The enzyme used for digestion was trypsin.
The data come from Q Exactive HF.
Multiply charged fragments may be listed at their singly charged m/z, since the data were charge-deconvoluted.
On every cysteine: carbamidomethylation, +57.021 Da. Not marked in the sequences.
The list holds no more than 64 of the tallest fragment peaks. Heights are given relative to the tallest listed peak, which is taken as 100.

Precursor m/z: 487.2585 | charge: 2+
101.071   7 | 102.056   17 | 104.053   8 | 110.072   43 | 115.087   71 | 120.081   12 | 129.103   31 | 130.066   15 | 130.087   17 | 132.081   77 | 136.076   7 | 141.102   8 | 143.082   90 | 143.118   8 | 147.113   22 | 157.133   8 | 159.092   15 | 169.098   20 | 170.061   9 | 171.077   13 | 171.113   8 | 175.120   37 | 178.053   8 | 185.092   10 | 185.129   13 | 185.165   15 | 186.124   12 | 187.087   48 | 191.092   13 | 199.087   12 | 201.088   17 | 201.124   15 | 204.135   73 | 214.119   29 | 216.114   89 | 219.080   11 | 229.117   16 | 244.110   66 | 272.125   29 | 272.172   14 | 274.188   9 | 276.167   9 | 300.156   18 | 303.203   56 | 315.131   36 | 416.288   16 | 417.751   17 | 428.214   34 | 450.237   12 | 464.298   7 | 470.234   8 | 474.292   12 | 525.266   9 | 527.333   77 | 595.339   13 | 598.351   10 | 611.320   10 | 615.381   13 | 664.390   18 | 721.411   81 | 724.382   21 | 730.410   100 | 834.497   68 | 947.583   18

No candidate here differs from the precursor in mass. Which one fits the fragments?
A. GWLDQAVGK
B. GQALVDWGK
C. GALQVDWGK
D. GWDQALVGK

Answer: D
In terms of matched b and y ions, the counts are 5 for A, 2 for B, 2 for C and 7 for D.

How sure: 99%
Matched peaks:
- immonium Q, 101.071
- y(1)-H2O, 129.103
- y(1)-NH3, 130.087
- y(1), 147.113
- immonium W, 159.092
- y(2)-H2O, 186.124
- y(2), 204.135
- a(2), 216.114
- b(2), 244.110
- y(3), 303.203
- int DQA, 315.131
- y(4), 416.288
- int DQAL, 428.214
- y(8)-NH3++, 450.237
- y(6)-NH3, 598.351
- y(6), 615.381
- y(7), 730.410